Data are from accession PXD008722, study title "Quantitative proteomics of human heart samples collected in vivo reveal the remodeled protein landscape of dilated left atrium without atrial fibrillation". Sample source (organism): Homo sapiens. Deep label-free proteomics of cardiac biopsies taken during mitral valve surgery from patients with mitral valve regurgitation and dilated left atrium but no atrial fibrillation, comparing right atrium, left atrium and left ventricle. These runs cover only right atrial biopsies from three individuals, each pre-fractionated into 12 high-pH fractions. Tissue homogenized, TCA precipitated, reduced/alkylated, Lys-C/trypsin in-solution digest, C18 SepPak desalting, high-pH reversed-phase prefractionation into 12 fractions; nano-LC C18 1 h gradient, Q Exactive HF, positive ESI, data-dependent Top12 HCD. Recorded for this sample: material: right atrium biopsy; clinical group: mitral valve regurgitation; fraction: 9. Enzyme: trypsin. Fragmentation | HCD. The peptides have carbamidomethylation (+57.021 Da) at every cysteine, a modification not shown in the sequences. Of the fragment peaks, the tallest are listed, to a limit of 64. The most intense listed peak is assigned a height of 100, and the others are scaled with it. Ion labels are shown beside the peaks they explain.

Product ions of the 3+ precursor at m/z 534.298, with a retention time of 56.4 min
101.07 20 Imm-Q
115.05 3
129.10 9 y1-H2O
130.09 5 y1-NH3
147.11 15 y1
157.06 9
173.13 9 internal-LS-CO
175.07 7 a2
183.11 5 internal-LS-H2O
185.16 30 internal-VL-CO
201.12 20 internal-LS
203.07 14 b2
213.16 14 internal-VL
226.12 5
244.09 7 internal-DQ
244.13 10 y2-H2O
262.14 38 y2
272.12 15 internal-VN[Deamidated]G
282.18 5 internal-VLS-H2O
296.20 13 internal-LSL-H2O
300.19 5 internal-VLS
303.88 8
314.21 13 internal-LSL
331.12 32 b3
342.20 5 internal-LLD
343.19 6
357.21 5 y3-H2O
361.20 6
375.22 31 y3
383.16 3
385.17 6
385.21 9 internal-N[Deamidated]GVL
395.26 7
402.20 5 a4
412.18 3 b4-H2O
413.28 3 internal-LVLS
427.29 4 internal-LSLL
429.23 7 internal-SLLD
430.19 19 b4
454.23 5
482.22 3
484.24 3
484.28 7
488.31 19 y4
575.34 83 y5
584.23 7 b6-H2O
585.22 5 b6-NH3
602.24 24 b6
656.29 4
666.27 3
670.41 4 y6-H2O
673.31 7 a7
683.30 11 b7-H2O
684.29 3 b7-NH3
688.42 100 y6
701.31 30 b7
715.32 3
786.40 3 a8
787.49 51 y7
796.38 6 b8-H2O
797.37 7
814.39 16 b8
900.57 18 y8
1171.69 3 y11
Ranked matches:
#1 SDQVN[Deamidated]GVLVLSLLDK [very likely]
Elemental formula: C70H121N17O25
Cleavages seen: 12 of 14
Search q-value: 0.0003
Protein match: Caveolae-associated protein 1 (CAVIN1, Q6NZI2)
Position in protein: 46-60
Organism: Homo sapiens
Measured neutral mass: 1599.872 Da